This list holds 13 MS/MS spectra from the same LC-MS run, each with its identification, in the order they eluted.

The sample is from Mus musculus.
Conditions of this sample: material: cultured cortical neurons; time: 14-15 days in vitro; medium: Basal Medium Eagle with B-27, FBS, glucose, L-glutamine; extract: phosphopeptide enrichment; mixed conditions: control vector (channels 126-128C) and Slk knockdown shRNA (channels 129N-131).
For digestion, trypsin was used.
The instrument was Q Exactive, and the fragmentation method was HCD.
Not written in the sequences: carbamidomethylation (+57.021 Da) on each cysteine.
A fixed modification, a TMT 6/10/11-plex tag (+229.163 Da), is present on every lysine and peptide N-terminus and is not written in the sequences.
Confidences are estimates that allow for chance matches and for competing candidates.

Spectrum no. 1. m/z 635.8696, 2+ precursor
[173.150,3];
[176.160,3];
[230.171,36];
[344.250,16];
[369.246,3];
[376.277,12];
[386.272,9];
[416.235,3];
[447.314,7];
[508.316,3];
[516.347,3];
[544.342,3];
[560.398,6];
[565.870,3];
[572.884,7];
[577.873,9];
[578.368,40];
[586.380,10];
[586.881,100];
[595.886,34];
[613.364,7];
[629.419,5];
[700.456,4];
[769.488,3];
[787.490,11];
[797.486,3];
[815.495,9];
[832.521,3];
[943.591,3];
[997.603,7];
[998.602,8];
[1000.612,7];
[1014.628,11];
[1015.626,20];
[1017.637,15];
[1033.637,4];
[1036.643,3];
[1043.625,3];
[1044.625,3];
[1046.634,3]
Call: RSAS[+79.9663]LAK (98%)
Mods: phosphorylation on S4
Precursor error: +2.7 ppm
Ion assignments:
[173.150,3] <?>;
[176.160,3] <?>;
[230.171,36] <cleaved tag>;
[344.250,16] <?>;
[369.246,3] <?>;
[376.277,12] <y1+>;
[386.272,9] <b1+>;
[416.235,3] <?>;
[447.314,7] <y2+>;
[508.316,3] <?>;
[516.347,3] <a3+>;
[544.342,3] <b3+>;
[560.398,6] <y3+>;
[565.870,3] <?>;
[572.884,7] <?>;
[577.873,9] <?>;
[578.368,40] <?>;
[586.380,10] <?>;
[586.881,100] <prec-H3PO4++>;
[595.886,34] <?>;
[613.364,7] <b4-H3PO4+>;
[629.419,5] <y4-H3PO4+>;
[700.456,4] <y5-H3PO4+>;
[769.488,3] <?>;
[787.490,11] <y6-H3PO4+>;
[797.486,3] <b6-H3PO4+>;
[815.495,9] <?>;
[832.521,3] <?>;
[943.591,3] <?>;
[997.603,7] <?>;
[998.602,8] <?>;
[1000.612,7] <?>;
[1014.628,11] <?>;
[1015.626,20] <?>;
[1017.637,15] <?>;
[1033.637,4] <?>;
[1036.643,3] <?>;
[1043.625,3] <?>;
[1044.625,3] <?>;
[1046.634,3] <?>

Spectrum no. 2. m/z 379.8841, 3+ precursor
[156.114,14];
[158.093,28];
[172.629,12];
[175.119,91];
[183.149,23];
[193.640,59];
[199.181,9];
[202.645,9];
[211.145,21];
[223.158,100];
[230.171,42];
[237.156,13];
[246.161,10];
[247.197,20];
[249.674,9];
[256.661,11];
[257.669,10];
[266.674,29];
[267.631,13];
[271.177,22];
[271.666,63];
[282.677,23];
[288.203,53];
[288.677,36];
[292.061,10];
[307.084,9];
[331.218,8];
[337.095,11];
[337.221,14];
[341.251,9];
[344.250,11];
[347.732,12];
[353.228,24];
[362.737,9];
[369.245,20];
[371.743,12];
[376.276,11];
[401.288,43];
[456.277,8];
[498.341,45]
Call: RSS[+79.9663]PLLR (98%)
Mods: phosphorylation on S3
Precursor error: +3.0 ppm
Ion assignments:
[156.114,14] <?>;
[158.093,28] <y1-NH3+>;
[172.629,12] <?>;
[175.119,91] <y1+>;
[183.149,23] <internal PL-CO>;
[193.640,59] <b1++>;
[199.181,9] <?>;
[202.645,9] <?>;
[211.145,21] <internal PL>;
[223.158,100] <?>;
[230.171,42] <cleaved tag>;
[237.156,13] <b2++>;
[246.161,10] <?>;
[247.197,20] <?>;
[249.674,9] <y4++>;
[256.661,11] <?>;
[257.669,10] <?>;
[266.674,29] <?>;
[267.631,13] <?>;
[271.177,22] <y2-NH3+>;
[271.666,63] <b3-H3PO4++>;
[282.677,23] <?>;
[288.203,53] <y2+>;
[288.677,36] <?>;
[292.061,10] <?>;
[307.084,9] <?>;
[331.218,8] <?>;
[337.095,11] <?>;
[337.221,14] <?>;
[341.251,9] <?>;
[344.250,11] <?>;
[347.732,12] <?>;
[353.228,24] <?>;
[362.737,9] <?>;
[369.245,20] <?>;
[371.743,12] <?>;
[376.276,11] <?>;
[401.288,43] <y3+>;
[456.277,8] <b2-NH3+>;
[498.341,45] <y4+>

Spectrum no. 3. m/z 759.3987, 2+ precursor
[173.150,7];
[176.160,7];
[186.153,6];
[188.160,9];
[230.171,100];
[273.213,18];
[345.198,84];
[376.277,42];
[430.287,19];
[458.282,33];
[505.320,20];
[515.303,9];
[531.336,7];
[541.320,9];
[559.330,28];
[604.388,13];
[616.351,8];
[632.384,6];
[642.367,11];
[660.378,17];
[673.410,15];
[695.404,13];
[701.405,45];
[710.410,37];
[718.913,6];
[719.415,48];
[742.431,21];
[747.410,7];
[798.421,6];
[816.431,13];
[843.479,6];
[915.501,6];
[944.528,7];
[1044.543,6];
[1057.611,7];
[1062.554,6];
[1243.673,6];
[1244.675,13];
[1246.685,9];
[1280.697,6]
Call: DLTTSS[+79.9663]VEK (98%)
Mods: phosphorylation on S6
Precursor error: +2.4 ppm
Ion assignments:
[173.150,7] <?>;
[176.160,7] <?>;
[186.153,6] <?>;
[188.160,9] <?>;
[230.171,100] <cleaved tag>;
[273.213,18] <?>;
[345.198,84] <b1+>;
[376.277,42] <y1+>;
[430.287,19] <a2+>;
[458.282,33] <b2+>;
[505.320,20] <y2+>;
[515.303,9] <?>;
[531.336,7] <a3+>;
[541.320,9] <b3-H2O+>;
[559.330,28] <b3+>;
[604.388,13] <y3+>;
[616.351,8] <?>;
[632.384,6] <a4+>;
[642.367,11] <b4-H2O+>;
[660.378,17] <b4+>;
[673.410,15] <y4-H3PO4+>;
[695.404,13] <?>;
[701.405,45] <?>;
[710.410,37] <prec-H3PO4++>;
[718.913,6] <?>;
[719.415,48] <a5+>;
[742.431,21] <?>;
[747.410,7] <b5+>;
[798.421,6] <?>;
[816.431,13] <b6-H3PO4+>;
[843.479,6] <?>;
[915.501,6] <b7-H3PO4+>;
[944.528,7] <?>;
[1044.543,6] <b8-H3PO4+>;
[1057.611,7] <?>;
[1062.554,6] <?>;
[1243.673,6] <?>;
[1244.675,13] <?>;
[1246.685,9] <?>;
[1280.697,6] <?>

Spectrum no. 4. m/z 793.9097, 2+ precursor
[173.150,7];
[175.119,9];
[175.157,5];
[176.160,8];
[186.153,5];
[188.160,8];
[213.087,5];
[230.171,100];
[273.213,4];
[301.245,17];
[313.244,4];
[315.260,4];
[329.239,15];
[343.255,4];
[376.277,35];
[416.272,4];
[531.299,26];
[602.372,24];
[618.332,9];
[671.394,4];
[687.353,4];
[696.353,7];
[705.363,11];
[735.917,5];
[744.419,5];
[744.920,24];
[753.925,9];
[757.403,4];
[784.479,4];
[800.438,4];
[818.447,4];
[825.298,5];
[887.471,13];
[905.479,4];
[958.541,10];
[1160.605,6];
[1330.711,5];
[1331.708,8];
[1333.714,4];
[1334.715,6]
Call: VSDSSLS[+79.9663]PEK (99%)
Mods: phosphorylation on S7
Precursor error: +2.7 ppm
Ion assignments:
[173.150,7] <?>;
[175.119,9] <?>;
[175.157,5] <?>;
[176.160,8] <?>;
[186.153,5] <?>;
[188.160,8] <?>;
[213.087,5] <?>;
[230.171,100] <cleaved tag>;
[273.213,4] <?>;
[301.245,17] <a1+>;
[313.244,4] <?>;
[315.260,4] <?>;
[329.239,15] <b1+>;
[343.255,4] <?>;
[376.277,35] <y1+>;
[416.272,4] <b2+>;
[531.299,26] <b3+>;
[602.372,24] <y3+>;
[618.332,9] <b4+>;
[671.394,4] <y4-H3PO4+>;
[687.353,4] <b5-H2O+>;
[696.353,7] <?>;
[705.363,11] <b5+>;
[735.917,5] <?>;
[744.419,5] <?>;
[744.920,24] <prec-H3PO4++>;
[753.925,9] <?>;
[757.403,4] <?>;
[784.479,4] <y5-H3PO4+>;
[800.438,4] <b6-H2O+>;
[818.447,4] <b6+>;
[825.298,5] <?>;
[887.471,13] <b7-H3PO4+>;
[905.479,4] <?>;
[958.541,10] <y7-H3PO4+>;
[1160.605,6] <y9-H3PO4+>;
[1330.711,5] <?>;
[1331.708,8] <?>;
[1333.714,4] <?>;
[1334.715,6] <?>

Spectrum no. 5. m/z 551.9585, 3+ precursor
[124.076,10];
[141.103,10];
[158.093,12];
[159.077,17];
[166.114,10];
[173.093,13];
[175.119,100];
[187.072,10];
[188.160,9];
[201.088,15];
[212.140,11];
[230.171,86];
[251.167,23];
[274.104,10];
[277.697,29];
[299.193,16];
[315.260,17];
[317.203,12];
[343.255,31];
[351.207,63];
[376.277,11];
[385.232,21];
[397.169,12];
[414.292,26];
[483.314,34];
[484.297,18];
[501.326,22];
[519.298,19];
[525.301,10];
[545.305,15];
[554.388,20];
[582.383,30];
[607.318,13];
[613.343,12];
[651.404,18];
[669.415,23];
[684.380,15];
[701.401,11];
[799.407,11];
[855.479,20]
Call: LAS[+79.9663]VSADAEVARR (98%)
Mods: phosphorylation on S3
Precursor error: +5.2 ppm
Ion assignments:
[124.076,10] <?>;
[141.103,10] <?>;
[158.093,12] <y1-NH3+>;
[159.077,17] <internal SA>;
[166.114,10] <y2++>;
[173.093,13] <internal AE-CO>;
[175.119,100] <y1+>;
[187.072,10] <internal AD>;
[188.160,9] <?>;
[201.088,15] <internal AE>;
[212.140,11] <?>;
[230.171,86] <cleaved tag>;
[251.167,23] <y4++>;
[274.104,10] <internal SAD>;
[277.697,29] <?>;
[299.193,16] <?>;
[315.260,17] <a1+>;
[317.203,12] <?>;
[343.255,31] <b1+>;
[351.207,63] <y6++>;
[376.277,11] <?>;
[385.232,21] <y3-NH3+>;
[397.169,12] <?>;
[414.292,26] <b2+>;
[483.314,34] <b3-H3PO4+>;
[484.297,18] <y4-NH3+>;
[501.326,22] <y4+>;
[519.298,19] <prec-H3PO4+++>;
[525.301,10] <?>;
[545.305,15] <?>;
[554.388,20] <?>;
[582.383,30] <b4-H3PO4+>;
[607.318,13] <y12-H3PO4++>;
[613.343,12] <y5-NH3+>;
[651.404,18] <?>;
[669.415,23] <b5-H3PO4+>;
[684.380,15] <y6-NH3+>;
[701.401,11] <y6+>;
[799.407,11] <y7-NH3+>;
[855.479,20] <b7-H3PO4+>

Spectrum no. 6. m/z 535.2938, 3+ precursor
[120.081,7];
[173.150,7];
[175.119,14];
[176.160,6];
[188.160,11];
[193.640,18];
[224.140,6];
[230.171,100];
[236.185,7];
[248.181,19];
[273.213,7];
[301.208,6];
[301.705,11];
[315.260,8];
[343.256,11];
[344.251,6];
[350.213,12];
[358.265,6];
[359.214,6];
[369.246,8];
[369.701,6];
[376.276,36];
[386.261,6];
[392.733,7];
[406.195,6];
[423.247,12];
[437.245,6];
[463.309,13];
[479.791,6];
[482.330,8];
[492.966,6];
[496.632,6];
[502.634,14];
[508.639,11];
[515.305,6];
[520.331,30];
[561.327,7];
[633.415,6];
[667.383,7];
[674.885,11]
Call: RLMS[+79.9663]SSLGSK (85%); RLMSSS[+79.9663]LGSK (5%); RLMSS[+79.9663]SLGSK (5%)
Same sequence; the site is what is uncertain.
Mods: phosphorylation on S4
Precursor error: +1.6 ppm
Ion assignments for the first candidate:
[120.081,7] <?>;
[173.150,7] <?>;
[175.119,14] <?>;
[176.160,6] <?>;
[188.160,11] <?>;
[193.640,18] <b1++>;
[224.140,6] <?>;
[230.171,100] <cleaved tag>;
[236.185,7] <?>;
[248.181,19] <?>;
[273.213,7] <?>;
[301.208,6] <?>;
[301.705,11] <?>;
[315.260,8] <?>;
[343.256,11] <?>;
[344.251,6] <?>;
[350.213,12] <b4-H3PO4++>;
[358.265,6] <y1-H2O+>;
[359.214,6] <?>;
[369.246,8] <?>;
[369.701,6] <?>;
[376.276,36] <y1+>;
[386.261,6] <?>;
[392.733,7] <?>;
[406.195,6] <?>;
[423.247,12] <?>;
[437.245,6] <b6-H3PO4++>;
[463.309,13] <y2+>;
[479.791,6] <?>;
[482.330,8] <b2-NH3+>;
[492.966,6] <?>;
[496.632,6] <?>;
[502.634,14] <prec-H3PO4+++>;
[508.639,11] <?>;
[515.305,6] <?>;
[520.331,30] <y3+>;
[561.327,7] <?>;
[633.415,6] <y4+>;
[667.383,7] <?>;
[674.885,11] <?>

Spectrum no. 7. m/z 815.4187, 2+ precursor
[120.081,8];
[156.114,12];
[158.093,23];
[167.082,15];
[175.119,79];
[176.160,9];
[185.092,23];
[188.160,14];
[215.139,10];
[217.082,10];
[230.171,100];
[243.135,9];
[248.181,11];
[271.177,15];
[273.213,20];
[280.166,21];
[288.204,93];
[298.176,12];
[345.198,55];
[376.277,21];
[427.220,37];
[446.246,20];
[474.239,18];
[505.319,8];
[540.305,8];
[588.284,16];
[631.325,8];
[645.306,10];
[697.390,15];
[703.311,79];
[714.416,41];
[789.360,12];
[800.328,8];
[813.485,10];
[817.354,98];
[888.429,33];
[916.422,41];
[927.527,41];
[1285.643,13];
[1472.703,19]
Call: DENDNVPSIEIR (99%)
Mods: only the fixed ones
Precursor error: +1.2 ppm
Ion assignments:
[120.081,8] <?>;
[156.114,12] <?>;
[158.093,23] <y1-NH3+>;
[167.082,15] <internal PS-H2O>;
[175.119,79] <y1+>;
[176.160,9] <?>;
[185.092,23] <internal PS>;
[188.160,14] <?>;
[215.139,10] <internal IE-CO>;
[217.082,10] <?>;
[230.171,100] <cleaved tag>;
[243.135,9] <internal IE>;
[248.181,11] <?>;
[271.177,15] <y2-NH3+>;
[273.213,20] <?>;
[280.166,21] <internal PSI-H2O>;
[288.204,93] <y2+>;
[298.176,12] <internal PSI>;
[345.198,55] <b1+>;
[376.277,21] <?>;
[427.220,37] <internal PSIE>;
[446.246,20] <a2+>;
[474.239,18] <b2+>;
[505.319,8] <?>;
[540.305,8] <internal PSIEI>;
[588.284,16] <b3+>;
[631.325,8] <?>;
[645.306,10] <?>;
[697.390,15] <y6-NH3+>;
[703.311,79] <b4+>;
[714.416,41] <y6+>;
[789.360,12] <a5+>;
[800.328,8] <b5-NH3+>;
[813.485,10] <y7+>;
[817.354,98] <b5+>;
[888.429,33] <a6+>;
[916.422,41] <b6+>;
[927.527,41] <y8+>;
[1285.643,13] <y11+>;
[1472.703,19] <?>

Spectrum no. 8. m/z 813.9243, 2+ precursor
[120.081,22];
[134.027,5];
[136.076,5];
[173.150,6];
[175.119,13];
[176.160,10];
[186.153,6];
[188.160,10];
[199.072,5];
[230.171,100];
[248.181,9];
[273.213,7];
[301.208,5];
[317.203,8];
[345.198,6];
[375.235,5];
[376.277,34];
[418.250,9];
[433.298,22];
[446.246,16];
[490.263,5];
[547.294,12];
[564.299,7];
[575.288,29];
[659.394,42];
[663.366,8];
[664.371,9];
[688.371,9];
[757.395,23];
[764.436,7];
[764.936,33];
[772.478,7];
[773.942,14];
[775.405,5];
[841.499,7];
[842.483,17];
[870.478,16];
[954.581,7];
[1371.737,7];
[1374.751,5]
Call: SEELS[+79.9663]LPEGK (99%)
Mods: phosphorylation on S5
Precursor error: +1.3 ppm
Ion assignments:
[120.081,22] <?>;
[134.027,5] <?>;
[136.076,5] <?>;
[173.150,6] <?>;
[175.119,13] <?>;
[176.160,10] <?>;
[186.153,6] <?>;
[188.160,10] <?>;
[199.072,5] <?>;
[230.171,100] <cleaved tag>;
[248.181,9] <?>;
[273.213,7] <?>;
[301.208,5] <?>;
[317.203,8] <b1+>;
[345.198,6] <?>;
[375.235,5] <?>;
[376.277,34] <y1+>;
[418.250,9] <a2+>;
[433.298,22] <y2+>;
[446.246,16] <b2+>;
[490.263,5] <?>;
[547.294,12] <a3+>;
[564.299,7] <?>;
[575.288,29] <b3+>;
[659.394,42] <y4+>;
[663.366,8] <?>;
[664.371,9] <?>;
[688.371,9] <b4+>;
[757.395,23] <b5-H3PO4+>;
[764.436,7] <?>;
[764.936,33] <prec-H3PO4++>;
[772.478,7] <y5+>;
[773.942,14] <?>;
[775.405,5] <?>;
[841.499,7] <y6-H3PO4+>;
[842.483,17] <?>;
[870.478,16] <b6-H3PO4+>;
[954.581,7] <y7-H3PO4+>;
[1371.737,7] <?>;
[1374.751,5] <?>

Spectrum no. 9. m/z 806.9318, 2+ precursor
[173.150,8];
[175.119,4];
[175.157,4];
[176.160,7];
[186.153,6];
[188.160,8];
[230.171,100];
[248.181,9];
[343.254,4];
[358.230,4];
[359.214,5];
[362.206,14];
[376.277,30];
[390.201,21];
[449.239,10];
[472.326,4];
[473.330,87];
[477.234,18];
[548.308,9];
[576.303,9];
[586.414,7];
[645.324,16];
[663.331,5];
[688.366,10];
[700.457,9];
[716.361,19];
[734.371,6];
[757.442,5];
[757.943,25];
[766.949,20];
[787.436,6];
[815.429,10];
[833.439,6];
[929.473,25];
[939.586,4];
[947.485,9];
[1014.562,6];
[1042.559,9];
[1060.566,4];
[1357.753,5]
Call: CSVS[+79.9663]AVNLPK (99%)
Mods: phosphorylation on S4
Precursor error: +1.8 ppm
Ion assignments:
[173.150,8] <?>;
[175.119,4] <?>;
[175.157,4] <?>;
[176.160,7] <?>;
[186.153,6] <?>;
[188.160,8] <?>;
[230.171,100] <cleaved tag>;
[248.181,9] <?>;
[343.254,4] <?>;
[358.230,4] <?>;
[359.214,5] <?>;
[362.206,14] <a1+>;
[376.277,30] <y1+>;
[390.201,21] <b1+>;
[449.239,10] <a2+>;
[472.326,4] <?>;
[473.330,87] <y2+>;
[477.234,18] <b2+>;
[548.308,9] <a3+>;
[576.303,9] <b3+>;
[586.414,7] <y3+>;
[645.324,16] <b4-H3PO4+>;
[663.331,5] <?>;
[688.366,10] <?>;
[700.457,9] <y4+>;
[716.361,19] <b5-H3PO4+>;
[734.371,6] <?>;
[757.442,5] <?>;
[757.943,25] <prec-H3PO4++>;
[766.949,20] <?>;
[787.436,6] <?>;
[815.429,10] <b6-H3PO4+>;
[833.439,6] <?>;
[929.473,25] <b7-H3PO4+>;
[939.586,4] <y7-H3PO4+>;
[947.485,9] <?>;
[1014.562,6] <?>;
[1042.559,9] <b8-H3PO4+>;
[1060.566,4] <?>;
[1357.753,5] <?>

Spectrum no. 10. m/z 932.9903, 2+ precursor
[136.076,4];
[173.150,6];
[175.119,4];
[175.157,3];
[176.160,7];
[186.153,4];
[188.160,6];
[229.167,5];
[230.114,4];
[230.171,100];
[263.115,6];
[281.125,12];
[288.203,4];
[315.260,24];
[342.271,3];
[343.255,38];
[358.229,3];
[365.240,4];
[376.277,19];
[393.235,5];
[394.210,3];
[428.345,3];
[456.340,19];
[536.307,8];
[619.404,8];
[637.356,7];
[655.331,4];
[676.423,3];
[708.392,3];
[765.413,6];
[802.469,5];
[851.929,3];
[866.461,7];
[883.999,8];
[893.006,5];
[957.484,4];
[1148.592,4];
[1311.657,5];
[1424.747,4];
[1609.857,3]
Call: IIYGGS[+79.9663]VTGATCK (99%)
Mods: phosphorylation on S6
Precursor error: +4.8 ppm
Ion assignments:
[136.076,4] <Imm-Y>;
[173.150,6] <?>;
[175.119,4] <?>;
[175.157,3] <?>;
[176.160,7] <?>;
[186.153,4] <?>;
[188.160,6] <?>;
[229.167,5] <?>;
[230.114,4] <internal TGA>;
[230.171,100] <cleaved tag>;
[263.115,6] <?>;
[281.125,12] <?>;
[288.203,4] <?>;
[315.260,24] <a1+>;
[342.271,3] <?>;
[343.255,38] <b1+>;
[358.229,3] <?>;
[365.240,4] <?>;
[376.277,19] <y1+>;
[393.235,5] <?>;
[394.210,3] <?>;
[428.345,3] <a2+>;
[456.340,19] <b2+>;
[536.307,8] <y2+>;
[619.404,8] <b3+>;
[637.356,7] <y3+>;
[655.331,4] <?>;
[676.423,3] <b4+>;
[708.392,3] <y4+>;
[765.413,6] <y5+>;
[802.469,5] <b6-H3PO4+>;
[851.929,3] <?>;
[866.461,7] <y6+>;
[883.999,8] <prec-H3PO4++>;
[893.006,5] <?>;
[957.484,4] <?>;
[1148.592,4] <y10-H3PO4+>;
[1311.657,5] <b11-H2O+>;
[1424.747,4] <y12-H3PO4+>;
[1609.857,3] <?>

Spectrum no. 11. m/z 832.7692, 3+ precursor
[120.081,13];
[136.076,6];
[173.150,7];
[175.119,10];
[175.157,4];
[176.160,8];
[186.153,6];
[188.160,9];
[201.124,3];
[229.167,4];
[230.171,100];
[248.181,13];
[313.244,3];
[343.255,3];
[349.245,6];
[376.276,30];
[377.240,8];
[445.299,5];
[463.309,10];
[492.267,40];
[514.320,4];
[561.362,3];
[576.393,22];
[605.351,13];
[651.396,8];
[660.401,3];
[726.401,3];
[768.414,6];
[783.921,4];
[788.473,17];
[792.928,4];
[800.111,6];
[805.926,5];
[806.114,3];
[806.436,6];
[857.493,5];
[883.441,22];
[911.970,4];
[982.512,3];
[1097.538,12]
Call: FDLYDVDSKS[+79.9663]PDLSK (95%)
Mods: phosphorylation on S10
Precursor error: +2.1 ppm
Ion assignments:
[120.081,13] <Imm-F>;
[136.076,6] <Imm-Y>;
[173.150,7] <?>;
[175.119,10] <?>;
[175.157,4] <?>;
[176.160,8] <?>;
[186.153,6] <?>;
[188.160,9] <?>;
[201.124,3] <internal LS>;
[229.167,4] <?>;
[230.171,100] <cleaved tag>;
[248.181,13] <?>;
[313.244,3] <?>;
[343.255,3] <?>;
[349.245,6] <a1+>;
[376.276,30] <y1+>;
[377.240,8] <b1+>;
[445.299,5] <y2-H2O+>;
[463.309,10] <y2+>;
[492.267,40] <b2+>;
[514.320,4] <?>;
[561.362,3] <?>;
[576.393,22] <y3+>;
[605.351,13] <b3+>;
[651.396,8] <y8-H3PO4++>;
[660.401,3] <?>;
[726.401,3] <?>;
[768.414,6] <b4+>;
[783.921,4] <?>;
[788.473,17] <y5+>;
[792.928,4] <?>;
[800.111,6] <prec-H3PO4+++>;
[805.926,5] <b10-H3PO4++>;
[806.114,3] <?>;
[806.436,6] <?>;
[857.493,5] <y6-H3PO4+>;
[883.441,22] <b5+>;
[911.970,4] <b12-H3PO4++>;
[982.512,3] <b6+>;
[1097.538,12] <b7+>

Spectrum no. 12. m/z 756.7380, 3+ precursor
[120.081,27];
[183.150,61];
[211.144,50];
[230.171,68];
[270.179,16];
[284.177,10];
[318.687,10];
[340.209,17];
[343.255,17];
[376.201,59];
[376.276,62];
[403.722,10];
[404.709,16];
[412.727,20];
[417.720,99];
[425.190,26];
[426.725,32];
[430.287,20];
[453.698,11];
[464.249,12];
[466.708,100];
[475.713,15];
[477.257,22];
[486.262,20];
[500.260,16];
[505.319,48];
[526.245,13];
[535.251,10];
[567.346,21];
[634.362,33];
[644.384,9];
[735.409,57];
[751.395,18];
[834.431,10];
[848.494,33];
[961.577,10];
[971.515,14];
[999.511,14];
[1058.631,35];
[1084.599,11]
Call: LSHS[+79.9663]DTFIPLLTEEK (99%)
Mods: phosphorylation on S4
Precursor error: +2.9 ppm
Ion assignments:
[120.081,27] <Imm-F>;
[183.150,61] <internal IP-CO>;
[211.144,50] <internal IP>;
[230.171,68] <cleaved tag>;
[270.179,16] <?>;
[284.177,10] <b3++>;
[318.687,10] <b4-H3PO4++>;
[340.209,17] <?>;
[343.255,17] <b1+>;
[376.201,59] <b5-H3PO4++>;
[376.276,62] <y1+>;
[403.722,10] <?>;
[404.709,16] <?>;
[412.727,20] <?>;
[417.720,99] <?>;
[425.190,26] <b5++>;
[426.725,32] <b6-H3PO4++>;
[430.287,20] <b2+>;
[453.698,11] <?>;
[464.249,12] <?>;
[466.708,100] <b6-H2O++>;
[475.713,15] <b6++>;
[477.257,22] <?>;
[486.262,20] <?>;
[500.260,16] <b7-H3PO4++>;
[505.319,48] <y2+>;
[526.245,13] <?>;
[535.251,10] <?>;
[567.346,21] <b3+>;
[634.362,33] <y3+>;
[644.384,9] <?>;
[735.409,57] <y4+>;
[751.395,18] <b5-H3PO4+>;
[834.431,10] <?>;
[848.494,33] <y5+>;
[961.577,10] <y6+>;
[971.515,14] <?>;
[999.511,14] <b7-H3PO4+>;
[1058.631,35] <y7+>;
[1084.599,11] <?>

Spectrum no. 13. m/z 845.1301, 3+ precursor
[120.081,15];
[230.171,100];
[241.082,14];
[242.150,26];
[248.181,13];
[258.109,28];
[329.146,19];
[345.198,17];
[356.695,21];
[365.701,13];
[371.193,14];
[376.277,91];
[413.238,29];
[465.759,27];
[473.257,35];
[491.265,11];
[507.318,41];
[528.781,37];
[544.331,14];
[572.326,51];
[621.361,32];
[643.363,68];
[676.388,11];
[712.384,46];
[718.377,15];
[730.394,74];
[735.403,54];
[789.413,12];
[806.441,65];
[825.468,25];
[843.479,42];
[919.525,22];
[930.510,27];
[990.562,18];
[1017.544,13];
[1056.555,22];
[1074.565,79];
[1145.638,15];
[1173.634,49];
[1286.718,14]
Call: DQVASLSSGVIQEALANNMK (99%)
Mods: only the fixed ones
Precursor error: +2.4 ppm
Ion assignments:
[120.081,15] <?>;
[230.171,100] <cleaved tag>;
[241.082,14] <?>;
[242.150,26] <internal IQ>;
[248.181,13] <?>;
[258.109,28] <internal QE>;
[329.146,19] <internal QEA>;
[345.198,17] <b1+>;
[356.695,21] <?>;
[365.701,13] <?>;
[371.193,14] <internal IQE>;
[376.277,91] <y1+>;
[413.238,29] <?>;
[465.759,27] <?>;
[473.257,35] <b2+>;
[491.265,11] <?>;
[507.318,41] <y2+>;
[528.781,37] <?>;
[544.331,14] <a3+>;
[572.326,51] <b3+>;
[621.361,32] <y3+>;
[643.363,68] <b4+>;
[676.388,11] <?>;
[712.384,46] <b5-H2O+>;
[718.377,15] <y4-NH3+>;
[730.394,74] <b5+>;
[735.403,54] <y4+>;
[789.413,12] <y5-NH3+>;
[806.441,65] <y5+>;
[825.468,25] <b6-H2O+>;
[843.479,42] <b6+>;
[919.525,22] <y6+>;
[930.510,27] <b7+>;
[990.562,18] <y7+>;
[1017.544,13] <b8+>;
[1056.555,22] <b9-H2O+>;
[1074.565,79] <b9+>;
[1145.638,15] <a10+>;
[1173.634,49] <b10+>;
[1286.718,14] <b11+>